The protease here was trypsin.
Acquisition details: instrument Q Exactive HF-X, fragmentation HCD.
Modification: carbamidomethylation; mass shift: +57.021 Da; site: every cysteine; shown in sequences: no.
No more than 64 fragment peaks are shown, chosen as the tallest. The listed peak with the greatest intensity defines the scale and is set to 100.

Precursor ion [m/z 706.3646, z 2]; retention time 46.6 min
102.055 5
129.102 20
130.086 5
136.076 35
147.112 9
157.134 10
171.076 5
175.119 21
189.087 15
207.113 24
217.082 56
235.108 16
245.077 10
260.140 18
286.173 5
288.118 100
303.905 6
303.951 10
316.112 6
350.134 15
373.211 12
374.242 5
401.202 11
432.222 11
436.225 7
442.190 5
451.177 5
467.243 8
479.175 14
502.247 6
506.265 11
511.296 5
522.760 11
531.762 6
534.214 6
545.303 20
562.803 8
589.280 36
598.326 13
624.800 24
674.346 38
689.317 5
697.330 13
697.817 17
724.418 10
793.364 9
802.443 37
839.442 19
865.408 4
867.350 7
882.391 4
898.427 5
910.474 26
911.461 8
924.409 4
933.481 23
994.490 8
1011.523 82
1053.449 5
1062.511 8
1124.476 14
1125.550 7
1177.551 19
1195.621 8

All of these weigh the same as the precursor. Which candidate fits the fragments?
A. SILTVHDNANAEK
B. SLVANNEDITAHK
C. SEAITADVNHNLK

Pick C, SEAITADVNHNLK. Per candidate, the matched b and y ions number 1 for A, 1 for B and 15 for C.

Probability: 99%
Ions assigned:
ion	m/z
y1	147.112
y3	374.242
y4	511.296
y6	724.418
y7	839.442
y8	910.474
y9	1011.523
y9++	506.265
y10++	562.803
y11	1195.621
y11++	598.326
b2	217.082
b3	288.118
b4	401.202
b5	502.247
y1-H2O	129.102
y1-NH3	130.086
y9-NH3	994.490
b12-NH3++	624.800
a2	189.087
a4	373.211
imm E	102.055